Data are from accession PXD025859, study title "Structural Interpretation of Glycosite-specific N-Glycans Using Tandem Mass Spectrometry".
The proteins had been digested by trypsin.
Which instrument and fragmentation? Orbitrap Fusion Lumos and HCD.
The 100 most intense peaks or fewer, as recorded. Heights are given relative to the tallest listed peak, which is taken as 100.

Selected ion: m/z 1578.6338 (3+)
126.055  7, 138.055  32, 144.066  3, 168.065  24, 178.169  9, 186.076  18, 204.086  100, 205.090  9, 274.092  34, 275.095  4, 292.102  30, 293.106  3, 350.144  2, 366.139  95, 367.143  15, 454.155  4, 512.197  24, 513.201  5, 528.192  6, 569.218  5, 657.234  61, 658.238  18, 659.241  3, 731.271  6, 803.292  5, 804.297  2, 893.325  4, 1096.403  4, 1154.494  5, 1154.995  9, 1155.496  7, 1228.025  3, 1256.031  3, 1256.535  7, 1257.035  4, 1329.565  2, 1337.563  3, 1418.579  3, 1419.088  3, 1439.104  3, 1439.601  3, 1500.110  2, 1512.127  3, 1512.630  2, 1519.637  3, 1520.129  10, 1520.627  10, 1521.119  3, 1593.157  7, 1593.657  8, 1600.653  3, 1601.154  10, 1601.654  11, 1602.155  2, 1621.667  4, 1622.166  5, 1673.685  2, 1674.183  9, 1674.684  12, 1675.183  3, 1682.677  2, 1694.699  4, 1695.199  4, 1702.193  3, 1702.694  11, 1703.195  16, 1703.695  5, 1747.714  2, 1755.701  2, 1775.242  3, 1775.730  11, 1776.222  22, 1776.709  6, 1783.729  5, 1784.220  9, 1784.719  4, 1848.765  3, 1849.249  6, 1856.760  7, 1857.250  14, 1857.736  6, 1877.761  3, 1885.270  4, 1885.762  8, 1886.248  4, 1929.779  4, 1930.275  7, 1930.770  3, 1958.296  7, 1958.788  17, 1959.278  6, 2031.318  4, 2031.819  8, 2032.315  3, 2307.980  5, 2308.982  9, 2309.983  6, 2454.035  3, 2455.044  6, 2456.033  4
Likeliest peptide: unassigned
Observed mass: 4732.880 Da